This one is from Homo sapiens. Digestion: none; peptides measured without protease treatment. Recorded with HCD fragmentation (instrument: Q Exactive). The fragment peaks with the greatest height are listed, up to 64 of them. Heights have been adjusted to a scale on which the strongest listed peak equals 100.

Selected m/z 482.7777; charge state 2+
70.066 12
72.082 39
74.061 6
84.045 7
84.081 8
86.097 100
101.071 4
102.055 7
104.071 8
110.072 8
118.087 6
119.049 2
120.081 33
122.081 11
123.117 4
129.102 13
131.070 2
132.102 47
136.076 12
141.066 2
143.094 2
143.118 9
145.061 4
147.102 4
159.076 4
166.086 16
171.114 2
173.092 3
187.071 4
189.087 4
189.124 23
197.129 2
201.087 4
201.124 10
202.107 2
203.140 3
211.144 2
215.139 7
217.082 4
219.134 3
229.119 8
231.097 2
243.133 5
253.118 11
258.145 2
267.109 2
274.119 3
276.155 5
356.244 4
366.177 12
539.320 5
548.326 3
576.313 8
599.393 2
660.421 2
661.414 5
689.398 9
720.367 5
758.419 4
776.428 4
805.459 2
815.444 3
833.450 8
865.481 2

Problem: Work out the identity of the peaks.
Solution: y1+ (132.102), y2+ (189.124), y3+ (276.155), y8+ (865.481), b2+ (229.119), b3+ (366.177), b5+ (576.313), b6+ (689.398), b7+ (776.428), b8+ (833.450), y2-H2O+ (171.114), y3-H2O+ (258.145), b7-H2O+ (758.419), b8-H2O+ (815.444), a2+ (201.124), a8+ (805.459), internal-SG (145.061), internal-PL (211.144), internal-EH (267.109), immonium P (70.066), immonium V (72.082), immonium E-H2O (84.045), immonium L/I (86.097), immonium E (102.055), immonium H (110.072)

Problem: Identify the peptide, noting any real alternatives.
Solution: VEHPLLSGL
P(correct): 99%

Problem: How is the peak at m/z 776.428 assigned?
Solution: m/z 776.428 is identified as b7+, representing the first 7 residues (VEHPLLS), charge 1+.